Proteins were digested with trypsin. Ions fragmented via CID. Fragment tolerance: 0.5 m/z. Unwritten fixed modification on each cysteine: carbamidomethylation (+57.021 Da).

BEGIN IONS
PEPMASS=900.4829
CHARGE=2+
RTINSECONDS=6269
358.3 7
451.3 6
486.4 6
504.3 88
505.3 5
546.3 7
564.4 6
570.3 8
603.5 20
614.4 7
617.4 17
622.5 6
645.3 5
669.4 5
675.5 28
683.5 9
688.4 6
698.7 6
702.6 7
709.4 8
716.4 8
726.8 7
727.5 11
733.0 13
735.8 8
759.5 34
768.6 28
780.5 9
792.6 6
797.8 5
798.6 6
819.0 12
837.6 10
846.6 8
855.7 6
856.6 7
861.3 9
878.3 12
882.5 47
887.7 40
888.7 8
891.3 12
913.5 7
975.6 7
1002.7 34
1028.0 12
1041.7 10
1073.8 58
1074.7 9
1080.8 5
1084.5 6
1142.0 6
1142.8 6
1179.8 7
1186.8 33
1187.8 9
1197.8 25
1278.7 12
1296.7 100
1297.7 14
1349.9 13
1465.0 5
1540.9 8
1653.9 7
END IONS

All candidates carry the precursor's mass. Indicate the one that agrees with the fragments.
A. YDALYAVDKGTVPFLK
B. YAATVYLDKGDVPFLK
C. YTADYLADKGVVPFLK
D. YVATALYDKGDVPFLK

C.

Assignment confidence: 99%
Marked peaks:
* 451.3 = b4
* 486.4 = y4-18
* 504.3 = y4
* 505.3 = y4 M+1
* 603.5 = y5
* 614.4 = b5
* 675.5 = y12^2
* 702.6 = y6
* 709.4 = b6-18
* 727.5 = b6
* 733.0 = y13^2
* 759.5 = y7
* 768.6 = y14^2
* 780.5 = b7-18
* 798.6 = b7
* 887.7 = y8
* 888.7 = y8 M+1
* 891.3 = precursor-18^2
* 913.5 = b8
* 1002.7 = y9
* 1041.7 = b9
* 1073.8 = y10
* 1074.7 = y10 M+1
* 1179.8 = b11-18
* 1186.8 = y11
* 1187.8 = y11 M+1
* 1197.8 = b11
* 1278.7 = b12-18
* 1296.7 = b12
* 1297.7 = b12 M+1
* 1349.9 = y12
* 1465.0 = y13
* 1540.9 = b14
* 1653.9 = b15